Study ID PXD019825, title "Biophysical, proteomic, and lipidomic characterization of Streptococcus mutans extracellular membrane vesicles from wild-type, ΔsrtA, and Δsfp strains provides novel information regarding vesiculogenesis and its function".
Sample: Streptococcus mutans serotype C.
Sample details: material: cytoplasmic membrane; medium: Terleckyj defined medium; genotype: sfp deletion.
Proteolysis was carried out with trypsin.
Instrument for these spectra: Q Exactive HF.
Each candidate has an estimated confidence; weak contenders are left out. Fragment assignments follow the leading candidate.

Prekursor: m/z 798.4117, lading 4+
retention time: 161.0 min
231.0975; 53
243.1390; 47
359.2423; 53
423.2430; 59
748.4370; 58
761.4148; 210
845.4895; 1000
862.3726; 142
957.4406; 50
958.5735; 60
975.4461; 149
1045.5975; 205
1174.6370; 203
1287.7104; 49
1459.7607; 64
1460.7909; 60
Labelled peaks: y3 +ALR at 359.2423 | y6 +FLE at 748.4370 | y7 +P at 845.4895 | y7^2+ at 423.2430 | y8 +L at 958.5735 | y9 +S at 1045.5975 | y10 +E at 1174.6370 | y11 +I at 1287.7104 | y13 +GD at 1459.7607 | b9 at 862.3726 | b10 +I at 975.4461 | b10-18 at 957.4406 | internal-TE at 231.0975
Top candidate: AATTTDSDVIITEVGGTVGDIESLPFLEALR [90%]
Chemical formula: C139H228N34O51
Precursor mass error: -3.6 ppm
Protein match: CTP synthase (pyrG, Q8DWG1)
Protein positions: 129-159
Organism: Streptococcus mutans
Order not fixed by the main ion series: A1-V9, I11-V18, G19-D20, F26-E28, A29-R31